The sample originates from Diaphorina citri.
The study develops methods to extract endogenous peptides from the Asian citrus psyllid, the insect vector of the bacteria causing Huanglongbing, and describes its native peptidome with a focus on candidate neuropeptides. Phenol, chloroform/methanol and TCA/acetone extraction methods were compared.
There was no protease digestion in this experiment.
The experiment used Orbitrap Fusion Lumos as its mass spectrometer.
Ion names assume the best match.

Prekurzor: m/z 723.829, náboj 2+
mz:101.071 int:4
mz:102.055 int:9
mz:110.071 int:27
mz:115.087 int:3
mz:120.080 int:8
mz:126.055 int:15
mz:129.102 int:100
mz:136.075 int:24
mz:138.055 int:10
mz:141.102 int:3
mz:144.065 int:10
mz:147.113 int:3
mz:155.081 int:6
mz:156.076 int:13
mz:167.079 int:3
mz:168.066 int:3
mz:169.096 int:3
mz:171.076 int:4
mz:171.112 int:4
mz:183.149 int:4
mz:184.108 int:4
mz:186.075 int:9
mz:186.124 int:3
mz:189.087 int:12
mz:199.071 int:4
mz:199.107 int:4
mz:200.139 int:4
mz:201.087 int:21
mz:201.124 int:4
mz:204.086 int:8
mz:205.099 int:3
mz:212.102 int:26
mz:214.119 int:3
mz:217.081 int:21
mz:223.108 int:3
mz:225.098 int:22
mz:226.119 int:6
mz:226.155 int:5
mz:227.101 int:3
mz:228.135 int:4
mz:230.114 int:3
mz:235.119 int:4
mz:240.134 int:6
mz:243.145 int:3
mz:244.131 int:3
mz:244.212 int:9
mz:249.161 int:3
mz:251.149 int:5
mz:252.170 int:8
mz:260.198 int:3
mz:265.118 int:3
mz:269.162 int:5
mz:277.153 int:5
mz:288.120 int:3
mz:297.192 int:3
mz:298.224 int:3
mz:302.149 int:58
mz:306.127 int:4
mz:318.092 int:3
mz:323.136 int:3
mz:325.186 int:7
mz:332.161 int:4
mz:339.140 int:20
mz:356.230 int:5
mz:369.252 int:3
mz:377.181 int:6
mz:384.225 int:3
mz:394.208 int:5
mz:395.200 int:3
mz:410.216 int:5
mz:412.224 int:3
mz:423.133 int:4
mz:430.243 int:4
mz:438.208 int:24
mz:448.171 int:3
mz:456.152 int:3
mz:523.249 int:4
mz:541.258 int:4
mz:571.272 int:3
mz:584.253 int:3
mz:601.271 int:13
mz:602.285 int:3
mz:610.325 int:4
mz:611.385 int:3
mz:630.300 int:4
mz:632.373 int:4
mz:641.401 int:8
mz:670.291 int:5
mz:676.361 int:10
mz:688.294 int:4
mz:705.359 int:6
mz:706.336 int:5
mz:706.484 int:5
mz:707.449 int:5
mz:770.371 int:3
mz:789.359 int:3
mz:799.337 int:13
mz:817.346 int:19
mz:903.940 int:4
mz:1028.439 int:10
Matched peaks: 110.07 is H immonium, 438.21 is b4, 136.08 is Y immonium, 225.10 is b2, 201.09 is y2-H2O, 339.14 is b3, 817.35 is b7, 799.34 is b7-H2O, 601.27 is b5, 1028.44 is b9, 102.06 is E immonium, 325.19 is internal PNL, 377.18 is internal NVY, 410.22 is a4, 670.29 is b6-H2O, 630.30 is y6, 688.29 is b6, 306.13 is y3, 541.26 is internal PNLSE, 571.27 is b10++, 288.12 is y3-H2O, 584.25 is b5-NH3
Match: SHNVYSEPNLSEA, 0.99
Mods: none; Elemental formula: C61H91N17O24; Bonds covered: 8 of 12; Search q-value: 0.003; Protein match: Flocculation protein FLO11-like (LOC103511253, A0A1S3D5Y9); Location: 23-35; Neutral mass: 1445.643 Da; Order not fixed by the main ion series: S1-H2, P8-N9, S11-A13